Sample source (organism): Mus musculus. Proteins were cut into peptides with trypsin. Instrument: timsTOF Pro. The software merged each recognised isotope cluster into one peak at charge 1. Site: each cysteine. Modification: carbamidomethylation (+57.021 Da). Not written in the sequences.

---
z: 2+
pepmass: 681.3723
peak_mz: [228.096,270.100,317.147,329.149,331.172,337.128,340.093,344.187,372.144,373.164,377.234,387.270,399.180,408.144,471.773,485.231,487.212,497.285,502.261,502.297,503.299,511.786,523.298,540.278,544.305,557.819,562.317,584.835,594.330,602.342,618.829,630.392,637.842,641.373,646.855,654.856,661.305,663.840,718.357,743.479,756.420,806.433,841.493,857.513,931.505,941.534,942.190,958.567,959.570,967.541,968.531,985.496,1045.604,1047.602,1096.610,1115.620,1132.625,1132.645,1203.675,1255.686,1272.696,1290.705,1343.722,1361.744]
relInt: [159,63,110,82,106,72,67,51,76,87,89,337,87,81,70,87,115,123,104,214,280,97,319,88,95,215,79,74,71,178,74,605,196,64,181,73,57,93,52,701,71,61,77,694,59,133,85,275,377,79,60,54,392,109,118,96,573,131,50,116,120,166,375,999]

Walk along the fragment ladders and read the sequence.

The precursor ion (m/z 681.3723, charge 2+) has a neutral mass of 1360.730 Da.

y ions read from the C-terminal end; the starting point is water plus a proton (19.018):
y? 387.270: +368.252 = a gap of unknown composition
y? 502.297: +115.027 = D
y? 630.392: +128.095 = K
y? 743.479: +113.087 = L/I
y? 857.513: +114.034 = N
y? 958.567: +101.054 = T
y? 1045.604: +87.037 = S
y? 1132.625: +87.021 = S
y? 1203.675: +71.050 = A
y? 1290.705: +87.030 = S
From the last y ion to the whole peptide (MH+): 71.03 = A

Sequence with mass gaps: ASASSTNLKD(368.252 Da). L is written for L/I.

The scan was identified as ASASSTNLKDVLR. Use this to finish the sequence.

Gap 368.252 -> VLR (368.254)
Total: 1360.731 Da calculated, 1360.730 Da from the precursor.

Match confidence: 99%
Ion assignments:
b4 317.147
y3 387.270
b6-H2O 487.212
y4 502.297
y9++ 523.298
y10-H2O++ 557.819
y11++ 602.342
y5 630.392
y6 743.479
y7 857.513
y8-NH3 941.534
y8 958.567
y9 1045.604
y10-NH3 1115.620
y10 1132.625
y11 1203.675
y12-H2O 1272.696
y12 1290.705
precursor 1361.744